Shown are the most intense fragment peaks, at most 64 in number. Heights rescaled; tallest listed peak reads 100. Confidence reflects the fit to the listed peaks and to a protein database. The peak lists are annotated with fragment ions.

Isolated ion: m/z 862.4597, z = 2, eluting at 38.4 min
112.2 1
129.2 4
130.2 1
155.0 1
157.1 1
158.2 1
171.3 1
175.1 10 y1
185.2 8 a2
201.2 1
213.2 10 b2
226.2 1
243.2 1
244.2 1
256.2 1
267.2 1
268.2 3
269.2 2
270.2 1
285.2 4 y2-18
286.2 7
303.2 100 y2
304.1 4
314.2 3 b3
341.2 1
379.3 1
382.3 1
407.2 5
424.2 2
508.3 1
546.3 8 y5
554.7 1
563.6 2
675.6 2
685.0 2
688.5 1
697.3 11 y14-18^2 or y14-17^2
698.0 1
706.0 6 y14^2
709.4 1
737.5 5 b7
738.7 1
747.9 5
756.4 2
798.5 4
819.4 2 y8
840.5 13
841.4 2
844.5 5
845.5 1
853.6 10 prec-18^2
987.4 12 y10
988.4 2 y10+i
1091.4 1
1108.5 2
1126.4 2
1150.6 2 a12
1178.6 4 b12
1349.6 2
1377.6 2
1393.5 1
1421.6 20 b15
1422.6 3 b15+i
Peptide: LVTPGIRPAGSEAGDQR
ID confidence: 99%
Elemental formula: C72H122N24O25 | Neutral mass: 1722.905 Da | Order not shown by the fragments: L1-V2, P4-R7, P8-A9, G10-E12, A13-D15

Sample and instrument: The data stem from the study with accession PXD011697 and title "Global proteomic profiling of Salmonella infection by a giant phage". This one is from Salmonella phage SPN3US. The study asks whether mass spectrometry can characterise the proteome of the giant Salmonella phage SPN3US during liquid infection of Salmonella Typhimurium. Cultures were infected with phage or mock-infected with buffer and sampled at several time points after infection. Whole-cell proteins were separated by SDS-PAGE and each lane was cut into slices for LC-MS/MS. Sample conditions: material: cells; medium: M9CA medium with glucose. Protease for the digest: trypsin. Note that the instrument was Orbitrap Fusion Lumos. Expect fragment mass errors of up to 0.5 m/z.